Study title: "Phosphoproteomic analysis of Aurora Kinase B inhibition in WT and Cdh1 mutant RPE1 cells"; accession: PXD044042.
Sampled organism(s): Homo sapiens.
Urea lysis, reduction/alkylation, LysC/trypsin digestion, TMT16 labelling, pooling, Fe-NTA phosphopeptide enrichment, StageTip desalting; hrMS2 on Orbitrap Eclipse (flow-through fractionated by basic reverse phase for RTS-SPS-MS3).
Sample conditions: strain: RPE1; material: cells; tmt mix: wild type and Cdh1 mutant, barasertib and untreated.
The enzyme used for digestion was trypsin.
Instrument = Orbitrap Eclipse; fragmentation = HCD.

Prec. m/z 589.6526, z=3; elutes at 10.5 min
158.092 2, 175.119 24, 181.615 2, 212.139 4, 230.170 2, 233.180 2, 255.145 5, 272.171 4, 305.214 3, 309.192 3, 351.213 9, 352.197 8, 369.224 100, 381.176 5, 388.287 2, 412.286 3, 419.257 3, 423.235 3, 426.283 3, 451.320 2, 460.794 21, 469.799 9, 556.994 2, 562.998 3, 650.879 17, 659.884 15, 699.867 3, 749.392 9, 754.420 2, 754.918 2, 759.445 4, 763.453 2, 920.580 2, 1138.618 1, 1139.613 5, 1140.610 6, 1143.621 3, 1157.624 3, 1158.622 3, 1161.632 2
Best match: [TMTpro]-NK[TMTpro]S[Phospho]PPADPPR
Match probability: 99%
Modified residues: a TMTpro tag on the N-terminus, a TMTpro tag on K2 and phosphorylation on S3 | Chemical formula: C62[13C]14H126N17[15N]4O24P | Calculated mass: 1765.9373 Da | Explained intensity: 73% | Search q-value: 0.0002 | Species: Homo sapiens | Neutral mass: 1765.936 Da | Order taken from the database: P4-D7
Peak assignments: 175.119 -> y1, 272.171 -> y2, 369.224 -> y3, 749.392 -> y7, 419.257 -> b1, 426.283 -> b2^2, 699.867 -> b7^2, 158.092 -> y1-NH3, 255.145 -> y2-NH3, 351.213 -> y3-H2O, 352.197 -> y3-NH3, 920.580 -> b3-H3PO4, 460.794 -> b3-H3PO4^2, 650.879 -> b7-H3PO4^2, 556.994 -> p-H3PO4^3, 381.176 -> int. PPAD, 305.214 -> cleaved tag